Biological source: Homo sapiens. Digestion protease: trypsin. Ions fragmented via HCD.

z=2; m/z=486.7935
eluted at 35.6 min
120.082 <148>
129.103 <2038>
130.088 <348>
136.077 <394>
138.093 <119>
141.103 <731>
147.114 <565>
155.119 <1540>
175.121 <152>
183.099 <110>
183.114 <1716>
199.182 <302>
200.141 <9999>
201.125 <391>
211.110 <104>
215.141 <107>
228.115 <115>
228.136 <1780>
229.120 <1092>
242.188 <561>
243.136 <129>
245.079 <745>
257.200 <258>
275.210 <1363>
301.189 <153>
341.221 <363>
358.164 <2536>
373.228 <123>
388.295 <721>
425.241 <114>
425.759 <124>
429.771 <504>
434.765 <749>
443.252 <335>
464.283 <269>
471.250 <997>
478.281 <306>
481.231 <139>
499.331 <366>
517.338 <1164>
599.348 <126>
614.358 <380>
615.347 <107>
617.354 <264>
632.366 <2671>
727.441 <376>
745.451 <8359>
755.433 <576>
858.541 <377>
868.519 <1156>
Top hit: NILDELKK [about even, 50%] / NILDEIKK [about even, 50%]
Labelled peaks, taking the likeliest candidate: a2 (200.14); y6 (745.45); y5 (632.37); int. LDE (358.16); y1-H2O (129.10); b2 (228.14); y2 (275.21); y4 (517.34); int. LD (229.12); int. ILDE (471.25); int. DE (245.08); y3 (388.30); y1 (147.11); int. LK (242.19); y7++ (429.77); int. LD-CO (201.13); y5-H2O (614.36); y7 (858.54); y6-H2O (727.44); y4-H2O (499.33); b3 (341.22); y1-NH3 (130.09); p-NH3++ (478.28); y2-H2O (257.20); int. EL (243.14); y6++ (373.23); int. EL-CO (215.14); b2-NH3 (211.11)